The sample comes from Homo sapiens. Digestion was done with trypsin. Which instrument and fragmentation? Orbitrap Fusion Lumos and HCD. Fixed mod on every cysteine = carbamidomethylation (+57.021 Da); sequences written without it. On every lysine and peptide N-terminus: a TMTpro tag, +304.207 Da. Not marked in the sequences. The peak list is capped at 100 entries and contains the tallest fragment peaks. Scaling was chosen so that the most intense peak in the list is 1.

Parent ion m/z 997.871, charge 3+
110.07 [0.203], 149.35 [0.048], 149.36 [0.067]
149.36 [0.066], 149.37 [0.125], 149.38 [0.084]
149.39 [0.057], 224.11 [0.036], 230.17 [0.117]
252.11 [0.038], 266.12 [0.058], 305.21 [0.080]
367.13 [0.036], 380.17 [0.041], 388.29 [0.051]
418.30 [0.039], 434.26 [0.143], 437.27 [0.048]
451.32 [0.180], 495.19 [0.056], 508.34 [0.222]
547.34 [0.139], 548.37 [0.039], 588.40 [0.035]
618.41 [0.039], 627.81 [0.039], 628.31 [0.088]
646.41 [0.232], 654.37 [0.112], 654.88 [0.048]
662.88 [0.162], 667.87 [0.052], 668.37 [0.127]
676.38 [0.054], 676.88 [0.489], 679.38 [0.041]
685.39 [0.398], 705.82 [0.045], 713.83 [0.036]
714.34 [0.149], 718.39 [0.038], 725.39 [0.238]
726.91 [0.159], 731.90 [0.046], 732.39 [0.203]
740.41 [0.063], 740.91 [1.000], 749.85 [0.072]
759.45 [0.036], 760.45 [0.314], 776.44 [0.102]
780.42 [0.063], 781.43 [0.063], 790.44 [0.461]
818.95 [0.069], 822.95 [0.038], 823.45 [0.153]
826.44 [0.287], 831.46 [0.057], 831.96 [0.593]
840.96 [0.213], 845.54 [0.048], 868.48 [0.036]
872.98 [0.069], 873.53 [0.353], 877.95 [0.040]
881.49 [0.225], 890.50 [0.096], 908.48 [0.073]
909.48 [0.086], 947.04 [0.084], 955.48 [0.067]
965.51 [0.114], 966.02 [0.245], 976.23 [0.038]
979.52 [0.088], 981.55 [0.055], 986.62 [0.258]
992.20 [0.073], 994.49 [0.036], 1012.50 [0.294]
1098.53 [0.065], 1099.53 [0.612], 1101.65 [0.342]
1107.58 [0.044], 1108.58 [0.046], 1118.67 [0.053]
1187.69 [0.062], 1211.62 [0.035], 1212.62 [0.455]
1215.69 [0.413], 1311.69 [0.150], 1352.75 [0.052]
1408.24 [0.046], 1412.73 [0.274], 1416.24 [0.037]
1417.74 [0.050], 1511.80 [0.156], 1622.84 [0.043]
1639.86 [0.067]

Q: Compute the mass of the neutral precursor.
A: The value is 2990.591 Da, the product of (m/z − 1.00728) and 3.

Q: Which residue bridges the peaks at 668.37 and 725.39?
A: A difference of 57.02 is observed; it matches glycine (G), residue mass 57.02.

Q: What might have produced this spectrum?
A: ELVNLIDNHQVTVISGETGCGK (0.99)

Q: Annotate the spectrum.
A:
y1: 451.32
y2: 508.34
y3: 668.37
y4: 725.39
y5: 826.44
y6: 955.48
y7: 1012.50
y8: 1099.53
y9: 1212.62
y10: 1311.69
y11: 1412.73
y12: 1511.80
y13: 1639.86
b1: 434.26
b2: 547.34
b3: 646.41
b4: 760.45
b5: 873.53
b6: 986.62
b7: 1101.65
b8: 1215.69
b9: 1352.75
b9 2+: 676.88
b10 2+: 740.91
b11 2+: 790.44
b12 2+: 840.96
b13 2+: 890.50
b14 2+: 947.04
y7-H2O: 994.49
y13-NH3: 1622.84
y18-H2O 2+: 1107.58
b9-H2O 2+: 667.87
b10-H2O 2+: 731.90
b10-NH3 2+: 732.39
b12-H2O 2+: 831.96
b13-H2O 2+: 881.49
b15-H2O 2+: 981.55
a3: 618.41
a5: 845.54
a8: 1187.69
parent-NH3 3+: 992.20
int NH-CO: 224.11
int NH: 252.11
int HQ: 266.12
int DNH: 367.13
int NHQ: 380.17
int DNHQ: 495.19
immonium H: 110.07
cleaved tag: 305.21

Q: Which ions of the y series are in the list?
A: y1, y2, y3, y4, y5, y6, y7, y8, y9, y10, y11, y12 and y13.